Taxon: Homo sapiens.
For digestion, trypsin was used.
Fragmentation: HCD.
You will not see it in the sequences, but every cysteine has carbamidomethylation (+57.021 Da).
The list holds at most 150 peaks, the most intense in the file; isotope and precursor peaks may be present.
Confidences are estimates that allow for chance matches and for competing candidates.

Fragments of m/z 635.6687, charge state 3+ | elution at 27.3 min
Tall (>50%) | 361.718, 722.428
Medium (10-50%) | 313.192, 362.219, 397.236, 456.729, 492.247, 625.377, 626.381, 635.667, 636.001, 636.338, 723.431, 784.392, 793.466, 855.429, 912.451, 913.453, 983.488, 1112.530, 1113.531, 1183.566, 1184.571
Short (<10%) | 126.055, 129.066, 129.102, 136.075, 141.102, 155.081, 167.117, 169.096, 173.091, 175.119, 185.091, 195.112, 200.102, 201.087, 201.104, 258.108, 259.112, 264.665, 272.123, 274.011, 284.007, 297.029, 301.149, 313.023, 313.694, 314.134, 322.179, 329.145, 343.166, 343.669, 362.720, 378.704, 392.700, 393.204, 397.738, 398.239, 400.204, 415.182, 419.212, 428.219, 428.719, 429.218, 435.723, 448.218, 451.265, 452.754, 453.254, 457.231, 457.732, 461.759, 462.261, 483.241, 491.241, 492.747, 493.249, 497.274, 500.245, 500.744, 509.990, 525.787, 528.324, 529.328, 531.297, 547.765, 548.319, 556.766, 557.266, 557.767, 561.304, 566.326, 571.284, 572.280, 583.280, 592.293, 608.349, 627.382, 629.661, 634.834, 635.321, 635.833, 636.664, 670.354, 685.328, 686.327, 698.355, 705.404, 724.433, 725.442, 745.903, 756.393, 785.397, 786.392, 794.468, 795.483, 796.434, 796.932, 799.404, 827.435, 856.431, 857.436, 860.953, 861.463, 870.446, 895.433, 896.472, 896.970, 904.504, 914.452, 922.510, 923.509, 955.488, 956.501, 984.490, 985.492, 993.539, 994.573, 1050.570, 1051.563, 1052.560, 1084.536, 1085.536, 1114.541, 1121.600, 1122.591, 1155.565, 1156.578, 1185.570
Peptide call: [Acetyl]-AAETRNVAGAEAPPPQKR
Confidence: 99%
PTMs: acetylation on the N-terminus; Calculated mass: 1903.9864 Da; Protein match: tRNA (guanine-N(7)-)-methyltransferase (METTL1, Q9UBP6); Species: Homo sapiens; Precursor neutral mass: 1903.984 Da; Residues the ladder does not order: P15-K17
Peak labels: 129.066: int(AG), 141.102: int(AP-CO), 167.117: int(PP-CO), 169.096: int(AP), 173.091: int(AE-CO), 175.119: y1, 185.091: b2, 195.112: int(PP), 200.102: int(AGA), 201.087: int(AE), 258.108: int(GAE), 259.112: int(GAE) M+1, 264.665: y4++, 272.123: int(AEA), 313.192: y5++, 313.694: y5++ M+1, 314.134: b3, 329.145: int(AGAE), 343.166: b6++, 343.669: b6++ M+1, 361.718: y6++, 362.219: y6++ M+1, 362.720: y6++ M+2, 392.700: b7++, 393.204: b7++ M+1, 397.236: y7++, 397.738: y7++ M+1, 398.239: y7++ M+2, 415.182: b4, 419.212: b8-H2O++, 428.219: b8++, 428.719: b8++ M+1, 429.218: b8++ M+2, 448.218: b9-NH3++, 451.265: int(PPQK), 452.754: y8-H2O++, 453.254: y8-H2O++ M+1, 456.729: b9++, 457.231: b9++ M+1, 457.732: b9++ M+2, 461.759: y8++, 462.261: y8++ M+1, 483.241: b10-H2O++, 492.247: b10++, 492.747: b10++ M+1, 493.249: b10++ M+2, 497.274: y9++, 525.787: y10++, 528.324: y4, 529.328: y4 M+1, 547.765: b11-H2O++, 548.319: int(PPPQK), 556.766: b11++, 557.266: b11++ M+1, 557.767: b11++ M+2, 561.304: y11++, 571.284: b5, 583.280: b12-H2O++, 592.293: b12++, 608.349: y5-NH3, 625.377: y5, 626.381: y5 M+1, 627.382: y5 M+2, 629.661: precursor-H2O+++, 635.667: precursor+++, 636.001: precursor+++ M+1, 636.338: precursor+++ M+2, 685.328: b6, 686.327: b6 M+1, 705.404: y6-NH3, 722.428: y6, 723.431: y6 M+1, 724.433: y6 M+2, 725.442: y6 M+3, 756.393: a7, 784.392: b7, 785.397: b7 M+1, 793.466: y7, 794.468: y7 M+1, 796.434: y15++, 796.932: y15++ M+1, 827.435: a8, 855.429: b8, 856.431: b8 M+1, 857.436: b8 M+2, 860.953: y16++, 896.472: y17++, 896.970: y17++ M+1, 904.504: y8-H2O, 912.451: b9, 913.453: b9 M+1, 914.452: b9 M+2, 922.510: y8, 923.509: y8 M+1, 955.488: a10, 983.488: b10, 984.490: b10 M+1, 985.492: b10 M+2, 993.539: y9, 1050.570: y10, 1084.536: a11, 1085.536: a11 M+1, 1112.530: b11, 1113.531: b11 M+1, 1114.541: b11 M+2, 1121.600: y11, 1155.565: a12, 1156.578: a12 M+1, 1183.566: b12, 1184.571: b12 M+1, 1185.570: b12 M+2